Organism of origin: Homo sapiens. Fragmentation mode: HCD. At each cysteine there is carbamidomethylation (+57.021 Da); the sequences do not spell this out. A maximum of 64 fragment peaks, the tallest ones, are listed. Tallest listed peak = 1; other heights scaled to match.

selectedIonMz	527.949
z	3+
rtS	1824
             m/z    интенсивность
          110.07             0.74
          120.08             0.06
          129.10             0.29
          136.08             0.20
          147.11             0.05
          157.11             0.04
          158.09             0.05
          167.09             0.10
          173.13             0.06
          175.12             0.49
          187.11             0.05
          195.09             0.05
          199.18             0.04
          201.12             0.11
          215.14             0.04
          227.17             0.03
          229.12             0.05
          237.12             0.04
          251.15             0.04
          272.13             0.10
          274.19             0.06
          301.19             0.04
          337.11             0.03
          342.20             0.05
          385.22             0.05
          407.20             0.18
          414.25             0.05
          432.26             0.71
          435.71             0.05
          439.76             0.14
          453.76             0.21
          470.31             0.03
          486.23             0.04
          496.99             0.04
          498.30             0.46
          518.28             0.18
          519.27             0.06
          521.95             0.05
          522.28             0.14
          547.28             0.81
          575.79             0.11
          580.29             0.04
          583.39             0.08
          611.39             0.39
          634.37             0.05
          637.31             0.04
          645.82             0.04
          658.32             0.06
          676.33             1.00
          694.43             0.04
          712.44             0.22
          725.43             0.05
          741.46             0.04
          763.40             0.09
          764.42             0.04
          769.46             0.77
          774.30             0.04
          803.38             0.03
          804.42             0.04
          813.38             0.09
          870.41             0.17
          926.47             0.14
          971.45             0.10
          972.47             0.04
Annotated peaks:
ion	m/z
y1 +R	175.12
y2 +V	274.19
y4 +GT	432.26
y5 +D	547.28
y6 +E	676.33
y7 +H	813.38
y7++	407.20
y8 +G	870.41
y8++	435.71
y9 +T	971.45
y9++	486.23
b2 +RD	272.13
b3 +L	385.22
b4 +L	498.30
b5 +L	611.39
b6 +T	712.44
b7 +G	769.46
b8++ +H	453.76
b9++ +E	518.28
b10++ +D	575.79
y1-H2O	157.11
y1-NH3	158.09
y4-H2O	414.25
y6-H2O	658.32
b12-H2O++	645.82
a4	470.31
a5	583.39
a7	741.46
prec-H2O+++	521.95
prec-NH3+++	522.28
int. GH-CO	167.09
int. TV-CO	173.13
int. GH	195.09
int. LL-CO	199.18
int. TV	201.12
int. LT	215.14
int. LL	227.17
int. DL	229.12
int. DLL	342.20
Imm-H	110.07
Top hit: RDLLLTGHEDGTVR
Conf.: 99%
Not ruled out: none
Theoretical neutral mass: 1580.8271 Da | Intensity explained: 83% | Bond coverage: 11 of 13 | Taxon: Homo sapiens | Observed mass: 1580.825 Da | Order not fixed by the main ion series: R1-D2, G11-T12